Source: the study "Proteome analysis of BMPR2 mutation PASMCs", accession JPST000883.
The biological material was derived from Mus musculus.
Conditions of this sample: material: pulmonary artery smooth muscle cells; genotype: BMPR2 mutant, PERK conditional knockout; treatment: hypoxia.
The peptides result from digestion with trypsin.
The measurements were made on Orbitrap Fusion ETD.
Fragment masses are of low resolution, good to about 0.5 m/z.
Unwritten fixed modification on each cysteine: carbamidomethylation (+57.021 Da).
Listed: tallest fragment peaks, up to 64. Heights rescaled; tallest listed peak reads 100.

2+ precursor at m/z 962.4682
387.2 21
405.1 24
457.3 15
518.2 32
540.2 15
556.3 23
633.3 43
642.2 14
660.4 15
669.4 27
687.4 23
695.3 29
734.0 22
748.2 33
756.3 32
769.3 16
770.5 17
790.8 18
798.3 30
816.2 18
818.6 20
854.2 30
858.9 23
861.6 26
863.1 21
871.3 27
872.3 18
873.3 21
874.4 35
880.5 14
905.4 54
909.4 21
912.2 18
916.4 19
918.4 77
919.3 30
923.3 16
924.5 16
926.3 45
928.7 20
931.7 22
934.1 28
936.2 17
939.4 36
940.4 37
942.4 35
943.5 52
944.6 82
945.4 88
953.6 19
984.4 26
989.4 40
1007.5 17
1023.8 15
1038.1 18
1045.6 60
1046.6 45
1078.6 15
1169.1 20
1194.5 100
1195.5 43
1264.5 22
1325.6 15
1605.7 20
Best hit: AQSGNGSQPLLQTAHDSGR [90%]
PTMs: none
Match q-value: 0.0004
From protein: Protein sprouty homolog 2 (Spry2, Q9QXV8)
Residues: 5-23
Precursor neutral mass: 1922.922 Da
Peak annotations:
mz,ion
642.2,y6+
871.3,y8+
984.4,y9+
1194.5,y11+
734.0,y14++
790.8,y15++
863.1,y17++
940.4,b10+
1605.7,b16+
923.3,b10-NH3+
1264.5,b13-H2O+
1325.6,a14+
854.2,y8-NH3+ or y17-H2O++
953.6,precursor-H2O++
872.3,y8+ M+1
1195.5,y11+ M+1